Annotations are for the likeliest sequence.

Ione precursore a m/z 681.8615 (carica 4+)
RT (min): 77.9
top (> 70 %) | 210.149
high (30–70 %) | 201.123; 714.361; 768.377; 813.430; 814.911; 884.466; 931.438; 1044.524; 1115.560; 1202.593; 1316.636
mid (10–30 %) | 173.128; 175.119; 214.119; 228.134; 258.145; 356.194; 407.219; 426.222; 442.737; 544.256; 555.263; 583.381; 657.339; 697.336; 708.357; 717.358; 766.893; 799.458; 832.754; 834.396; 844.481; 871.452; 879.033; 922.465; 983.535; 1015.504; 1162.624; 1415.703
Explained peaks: y1 at 175.119, y4 at 426.222, y5 at 555.263, y7 at 768.377, y8 at 931.438, y9 at 1044.524, y10 at 1115.560, y11 at 1202.593, y12 at 1316.636, y13 at 1415.703, y13++ at 708.357, y16++ at 814.911, y17++ at 871.452, b2 at 228.134, b3 at 356.194, b5 at 544.256, b6 at 657.339, b7 at 714.361, b8 at 813.430, b9 at 884.466, b10 at 983.535, b7-NH3 at 697.336, internal VN at 214.119
Top hit: (cam)-IGQMGLGVAVLGGVVNSALYNVEGGHR, probability 70%
Neutral mass: 2723.417 Da

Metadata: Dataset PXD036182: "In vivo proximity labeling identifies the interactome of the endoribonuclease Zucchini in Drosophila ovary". This one is from Drosophila melanogaster. Experimental condition: material: ovary; genotype: transgenic Zucchini-TurboID; treatment: bait: Zucchini-TurboID; extract: streptavidin-enriched biotinylated peptides. The digestion used trypsin. The fragmentation method was HCD, and the measurements were made on Orbitrap Eclipse.